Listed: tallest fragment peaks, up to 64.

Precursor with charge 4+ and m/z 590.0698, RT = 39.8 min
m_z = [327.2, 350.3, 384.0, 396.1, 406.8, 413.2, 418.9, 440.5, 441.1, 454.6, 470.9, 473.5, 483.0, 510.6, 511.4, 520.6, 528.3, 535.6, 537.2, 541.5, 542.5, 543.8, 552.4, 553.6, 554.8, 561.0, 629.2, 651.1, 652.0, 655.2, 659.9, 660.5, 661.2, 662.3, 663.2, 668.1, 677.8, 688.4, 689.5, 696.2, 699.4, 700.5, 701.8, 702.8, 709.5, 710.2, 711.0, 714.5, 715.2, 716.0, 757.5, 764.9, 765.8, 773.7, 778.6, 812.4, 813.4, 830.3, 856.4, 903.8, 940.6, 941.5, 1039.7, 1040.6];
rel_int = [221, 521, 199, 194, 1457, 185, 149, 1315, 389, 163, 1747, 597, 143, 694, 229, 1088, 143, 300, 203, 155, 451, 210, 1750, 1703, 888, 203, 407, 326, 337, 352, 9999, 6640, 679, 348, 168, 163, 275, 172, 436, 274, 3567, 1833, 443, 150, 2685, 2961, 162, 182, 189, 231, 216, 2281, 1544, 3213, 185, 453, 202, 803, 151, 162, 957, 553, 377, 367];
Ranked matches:
* (cam)-RLPQFLQVPSNHEHIEVTR: medium, 80%
Precursor neutral mass: 2356.250 Da
Fragment annotation: 327.2 is b2+, 350.3 is b5++, 406.8 is b6++, 440.5 is y11+++, 470.9 is b7++, 520.6 is b8++, 552.4 is b4+, 659.9 is y11++, 699.4 is b5+, 700.5 is b5+ 13C, 709.5 is y12++, 773.7 is y13++, 812.4 is b6+, 813.4 is b6+ 13C, 830.3 is y14++, 940.6 is b7+, 941.5 is b7+ 13C, 1039.7 is b8+

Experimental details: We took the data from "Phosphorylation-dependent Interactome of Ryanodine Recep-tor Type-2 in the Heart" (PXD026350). Sampled organism(s): Mus musculus. Recorded for this sample: material: heart ventricle lysate. The peptides come from proteins digested with trypsin. Setup: LTQ Orbitrap Discovery, CID. MS2 resolution: low (0.5 m/z tolerance).